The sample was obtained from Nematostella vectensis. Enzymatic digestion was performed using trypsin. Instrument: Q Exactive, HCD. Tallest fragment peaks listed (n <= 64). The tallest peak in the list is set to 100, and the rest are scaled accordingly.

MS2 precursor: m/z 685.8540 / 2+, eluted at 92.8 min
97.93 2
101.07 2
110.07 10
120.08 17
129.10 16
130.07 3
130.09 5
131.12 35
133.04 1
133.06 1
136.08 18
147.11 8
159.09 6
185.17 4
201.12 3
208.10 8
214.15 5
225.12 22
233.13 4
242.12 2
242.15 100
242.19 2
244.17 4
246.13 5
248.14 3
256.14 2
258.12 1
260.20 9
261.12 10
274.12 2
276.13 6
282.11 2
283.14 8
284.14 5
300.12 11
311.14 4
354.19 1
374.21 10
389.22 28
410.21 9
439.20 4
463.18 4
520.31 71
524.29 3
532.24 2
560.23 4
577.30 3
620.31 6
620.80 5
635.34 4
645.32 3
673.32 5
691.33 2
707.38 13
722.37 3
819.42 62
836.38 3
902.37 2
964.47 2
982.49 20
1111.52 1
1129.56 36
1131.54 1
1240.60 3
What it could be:
- IQFYPSDPYLK (near certain)
Modified residues: none
Intensity explained: 81%
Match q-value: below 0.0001
Protein match: Glutathione S-transferase omega (NEMVEDRAFT_v1g202412, A7RUN2)
Observed mass: 1369.693 Da
Residues whose order the peaks leave open: I1-Q2, P8-Y9
Identified fragments:
| m/z | ion |
|---|---|
| 242.15 | b2 |
| 520.31 | y4 |
| 819.42 | y7 |
| 1129.56 | y9 |
| 389.22 | b3 |
| 225.12 | b2-NH3 |
| 982.49 | y8 |
| 136.08 | Y immonium |
| 120.08 | F immonium |
| 129.10 | y1-H2O |
| 300.12 | internal PSD |
| 261.12 | internal YP |
| 374.21 | internal PYL |
| 410.21 | y7^2 |
| 260.20 | y2 |
| 147.11 | y1 |
| 283.14 | internal FY-CO |
| 276.13 | internal QF |
| 620.31 | y10-H2O^2 |
| 130.09 | y1-NH3 |
| 673.32 | internal PSDPYL |
| 620.80 | y10-NH3^2 |
| 214.15 | a2 |
| 560.23 | internal PSDPY |
| 439.20 | internal QFY |
| 311.14 | internal FY |
| 233.13 | internal YP-CO |
| 463.18 | internal YPSD |
| 635.34 | y5 |
| 248.14 | internal QF-CO |
| 722.37 | y6 |
| 1240.60 | y10-NH3 |
| 242.19 | y2-H2O |
| 101.07 | Q immonium |
| 964.47 | y8-H2O |
| 282.11 | internal PSD-H2O |
| 1111.52 | b9 |